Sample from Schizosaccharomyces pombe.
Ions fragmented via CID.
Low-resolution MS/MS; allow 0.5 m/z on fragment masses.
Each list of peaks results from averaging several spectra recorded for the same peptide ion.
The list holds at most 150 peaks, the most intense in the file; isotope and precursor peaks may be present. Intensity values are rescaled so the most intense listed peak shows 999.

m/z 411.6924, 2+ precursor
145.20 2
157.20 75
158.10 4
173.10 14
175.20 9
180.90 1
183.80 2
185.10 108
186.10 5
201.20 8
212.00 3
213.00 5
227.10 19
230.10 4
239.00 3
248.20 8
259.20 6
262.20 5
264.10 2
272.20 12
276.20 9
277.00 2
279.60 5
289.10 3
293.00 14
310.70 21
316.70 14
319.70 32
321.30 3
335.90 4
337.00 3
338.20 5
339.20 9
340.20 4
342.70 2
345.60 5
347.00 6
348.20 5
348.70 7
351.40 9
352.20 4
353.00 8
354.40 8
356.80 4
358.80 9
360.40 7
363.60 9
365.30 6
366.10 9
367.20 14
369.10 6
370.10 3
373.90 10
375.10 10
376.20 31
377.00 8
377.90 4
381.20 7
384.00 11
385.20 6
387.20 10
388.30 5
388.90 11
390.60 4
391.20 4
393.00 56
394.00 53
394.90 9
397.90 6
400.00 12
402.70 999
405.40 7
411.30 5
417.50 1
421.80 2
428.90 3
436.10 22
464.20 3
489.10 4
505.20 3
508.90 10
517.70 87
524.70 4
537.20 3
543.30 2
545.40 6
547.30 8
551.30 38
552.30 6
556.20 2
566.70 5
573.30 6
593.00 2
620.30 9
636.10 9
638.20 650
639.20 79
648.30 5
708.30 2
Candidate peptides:
- ALSDC(cam)TR (very strong, 98%)
Modified residues: carbamidomethylation on C5
Intensity explained: 71%
Bond coverage: 4 of 6
Protein's organism: Schizosaccharomyces pombe
Annotated peaks:
  436.10 y3
  551.30 y4
  638.20 y5
  319.70 y5++
  376.20 y6++
  185.10 b2
  310.70 y5-H2O++
  402.70 precursor-H2O++
  552.30 y4 isotope
  639.20 y5 isotope